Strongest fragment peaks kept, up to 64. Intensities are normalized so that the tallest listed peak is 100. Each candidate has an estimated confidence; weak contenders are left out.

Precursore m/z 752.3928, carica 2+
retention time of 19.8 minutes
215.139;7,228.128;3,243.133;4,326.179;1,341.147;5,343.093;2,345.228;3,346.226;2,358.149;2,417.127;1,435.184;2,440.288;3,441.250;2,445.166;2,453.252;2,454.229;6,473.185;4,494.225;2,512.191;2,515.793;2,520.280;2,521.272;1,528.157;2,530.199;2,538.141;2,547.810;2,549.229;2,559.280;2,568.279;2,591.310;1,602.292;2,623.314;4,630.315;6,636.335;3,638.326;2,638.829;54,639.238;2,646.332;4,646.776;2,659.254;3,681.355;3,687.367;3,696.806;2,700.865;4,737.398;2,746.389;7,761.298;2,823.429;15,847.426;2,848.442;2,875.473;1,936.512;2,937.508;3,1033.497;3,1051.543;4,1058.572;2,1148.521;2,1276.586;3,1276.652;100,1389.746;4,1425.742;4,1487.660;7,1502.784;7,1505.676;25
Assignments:
345.23,y3 +IGR
623.31,y5 +YD
823.43,y7 +SL
936.51,y8 +I
1051.54,y9 +D
1276.65,y11 +PQ
638.83,y11^2
1389.75,y12 +L
568.28,b5
681.36,b6 +I
630.32,y11-NH3^2
341.15,int(PQD)
454.23,int(LPQD)
Candidate: NLPQDISLYDIGR
Reliability: 99%
Chemical formula: C66H106N18O22; Mass error: -1.2 ppm; Bond coverage: 7 of 12; Protein match: Vacuolar morphogenesis protein 6 (VAM6, Q07468); Observed mass: 1502.771 Da; Stretches of unproven order: P3-Q4, S7-L8, Y9-D10, I11-R13

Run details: Sample origin: Saccharomyces cerevisiae. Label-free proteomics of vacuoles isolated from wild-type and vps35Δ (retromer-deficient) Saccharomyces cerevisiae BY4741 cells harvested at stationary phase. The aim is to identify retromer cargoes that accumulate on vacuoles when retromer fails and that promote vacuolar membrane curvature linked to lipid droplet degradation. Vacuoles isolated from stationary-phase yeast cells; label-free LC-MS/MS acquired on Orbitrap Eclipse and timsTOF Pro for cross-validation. The sample: strain: BY4741; material: isolated vacuoles; genotype: wild type; time: stationary phase. enzyme=trypsin.